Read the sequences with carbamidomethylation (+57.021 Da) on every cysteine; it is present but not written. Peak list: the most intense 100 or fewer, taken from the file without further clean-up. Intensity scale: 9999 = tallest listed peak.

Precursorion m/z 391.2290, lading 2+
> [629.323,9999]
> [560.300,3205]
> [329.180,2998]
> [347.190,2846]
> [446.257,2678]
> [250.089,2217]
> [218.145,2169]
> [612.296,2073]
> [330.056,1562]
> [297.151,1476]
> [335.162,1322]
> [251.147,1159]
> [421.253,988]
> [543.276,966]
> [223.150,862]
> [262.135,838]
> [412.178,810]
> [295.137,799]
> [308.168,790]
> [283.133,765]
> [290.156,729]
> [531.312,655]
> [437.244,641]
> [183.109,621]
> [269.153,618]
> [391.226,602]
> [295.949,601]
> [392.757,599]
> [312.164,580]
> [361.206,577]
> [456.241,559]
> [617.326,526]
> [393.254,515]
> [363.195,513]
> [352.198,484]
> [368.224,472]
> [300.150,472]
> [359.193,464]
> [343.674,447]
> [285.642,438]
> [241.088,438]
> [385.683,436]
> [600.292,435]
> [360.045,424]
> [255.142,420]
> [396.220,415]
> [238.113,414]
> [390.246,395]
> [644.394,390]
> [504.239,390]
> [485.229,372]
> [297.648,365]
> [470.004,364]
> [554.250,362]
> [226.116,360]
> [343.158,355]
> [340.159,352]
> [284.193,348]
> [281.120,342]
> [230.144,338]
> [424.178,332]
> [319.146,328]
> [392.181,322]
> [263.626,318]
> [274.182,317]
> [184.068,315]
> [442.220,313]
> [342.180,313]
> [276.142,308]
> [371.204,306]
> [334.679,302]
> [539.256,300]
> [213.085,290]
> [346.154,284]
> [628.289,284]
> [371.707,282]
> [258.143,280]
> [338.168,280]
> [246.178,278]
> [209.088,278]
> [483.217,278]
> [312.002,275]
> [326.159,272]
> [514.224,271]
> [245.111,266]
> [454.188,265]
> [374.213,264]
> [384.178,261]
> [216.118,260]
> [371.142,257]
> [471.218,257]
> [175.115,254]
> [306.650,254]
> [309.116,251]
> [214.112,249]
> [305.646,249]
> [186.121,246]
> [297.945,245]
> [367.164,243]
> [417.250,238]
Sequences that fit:
  HLGIVDK: 50%
Neutral mass: 780.443 Da
Fragment assignments:
ion	m/z
y(2) +DK	262.14
y(3) +V	361.21
y(5) +GI	531.31
y(6) +L	644.39
b(2) +HL	251.15
b(3) +G	308.17
b(4) +I	421.25
y(2)-NH3	245.11
b(3)-H2O	290.16
b(6)-H2O	617.33
a(2)	223.15
parent 2+	391.23

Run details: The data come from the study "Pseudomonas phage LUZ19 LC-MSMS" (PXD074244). Sample: Pseudomonas phage LUZ19. Proteomic characterisation of purified virions of the lytic Pseudomonas aeruginosa phage LUZ19, done alongside cryo-electron microscopy of the virion structure and cryo-electron tomography of its attachment to host cells. A single sample was analysed to identify the virion proteins. The digestion used trypsin. Recorded on impact II.